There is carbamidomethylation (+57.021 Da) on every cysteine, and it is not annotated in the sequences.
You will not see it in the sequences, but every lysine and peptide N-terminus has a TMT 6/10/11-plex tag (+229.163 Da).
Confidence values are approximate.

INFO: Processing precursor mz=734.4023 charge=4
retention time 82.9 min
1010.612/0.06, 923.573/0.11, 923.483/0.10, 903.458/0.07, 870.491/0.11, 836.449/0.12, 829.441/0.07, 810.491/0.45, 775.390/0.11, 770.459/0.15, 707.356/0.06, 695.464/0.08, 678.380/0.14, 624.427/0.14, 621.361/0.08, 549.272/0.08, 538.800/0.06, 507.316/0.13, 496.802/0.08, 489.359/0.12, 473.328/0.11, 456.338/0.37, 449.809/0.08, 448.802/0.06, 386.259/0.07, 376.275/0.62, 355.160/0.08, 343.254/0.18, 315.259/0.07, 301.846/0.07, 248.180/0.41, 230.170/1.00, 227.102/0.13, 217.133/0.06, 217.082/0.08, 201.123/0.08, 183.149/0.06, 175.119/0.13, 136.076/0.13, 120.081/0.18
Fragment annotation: y1 +K = 376.275; y2 +M = 507.316; y3 +N = 621.361; y4 +G = 678.380; y6 +GT = 836.449; y7 +S = 923.483; b1 +I = 343.254; b2 +I = 456.338; b4 +PA = 624.427; b5 +A = 695.464; b6 +D = 810.491; b7 +L = 923.573; b8 +S = 1010.612; a1 = 315.259; internal LS = 201.123; internal SE = 217.082; internal PAAD = 355.160; intact tag = 230.170
Likeliest peptide: IIPAADLSEQISLAGTEASGTGNMK selected as M+2 (0.98)
Elemental formula: C120[13C]8H216N30[15N]2O43S; Monoisotopic mass: 2931.5629 Da; Cleavages seen: 13 of 24; Protein: Alpha-1,4 glucan phosphorylase (Pyg, A0A4P2VS78); Protein positions: 658-682; Order not shown by the fragments: P3-A4, E9-A18, G20-T21

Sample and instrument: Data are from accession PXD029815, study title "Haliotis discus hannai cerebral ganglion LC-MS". Sample source (organism): Haliotis discus hannai. Recorded for this sample: run type: fraction series; material: cerebral ganglion; time of day: 00:00 (group D) and 12:00 (group L) mixed in TMT set. The protease here was trypsin. The mass spectrometer used was LTQ FT, with HCD as the fragmentation method.